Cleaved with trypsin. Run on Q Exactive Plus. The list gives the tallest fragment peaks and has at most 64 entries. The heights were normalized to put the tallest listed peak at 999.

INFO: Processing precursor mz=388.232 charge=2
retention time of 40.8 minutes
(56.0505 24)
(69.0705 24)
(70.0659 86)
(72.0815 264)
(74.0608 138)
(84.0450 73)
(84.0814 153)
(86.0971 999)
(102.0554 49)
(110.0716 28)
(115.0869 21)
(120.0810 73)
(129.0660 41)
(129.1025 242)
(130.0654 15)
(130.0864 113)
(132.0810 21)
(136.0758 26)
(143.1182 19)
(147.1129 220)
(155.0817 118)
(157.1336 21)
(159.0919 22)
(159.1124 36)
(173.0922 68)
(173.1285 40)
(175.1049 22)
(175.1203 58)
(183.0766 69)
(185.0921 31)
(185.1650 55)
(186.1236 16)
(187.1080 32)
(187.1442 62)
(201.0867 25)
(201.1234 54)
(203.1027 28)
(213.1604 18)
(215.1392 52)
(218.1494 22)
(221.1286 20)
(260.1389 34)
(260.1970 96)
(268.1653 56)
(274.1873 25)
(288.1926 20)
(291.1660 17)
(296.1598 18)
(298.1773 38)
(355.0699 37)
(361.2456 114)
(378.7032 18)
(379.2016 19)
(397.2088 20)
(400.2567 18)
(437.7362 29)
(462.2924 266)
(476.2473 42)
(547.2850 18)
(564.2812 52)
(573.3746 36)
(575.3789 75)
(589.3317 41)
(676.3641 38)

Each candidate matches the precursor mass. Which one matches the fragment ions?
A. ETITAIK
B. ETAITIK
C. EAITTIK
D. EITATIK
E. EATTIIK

Answer: C

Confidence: high
What each peak is:
86.0971 → imm(L/I)
462.2924 → y4
129.1025 → y1-18
147.1129 → y1
84.0814 → imm(K-17)
74.0608 → imm(T)
361.2456 → y3
130.0864 → y1-17
260.1970 → y2
575.3789 → y5
84.0450 → imm(E-18)
183.0766 → b2-18
173.0922 → a2
187.1442 → IT-28 internal
215.1392 → IT internal
102.0554 → a1
185.0921 → TT-18 internal
203.1027 → TT internal
201.0867 → b2
397.2088 → b4-18
288.1926 → y5^2+
296.1598 → b3-18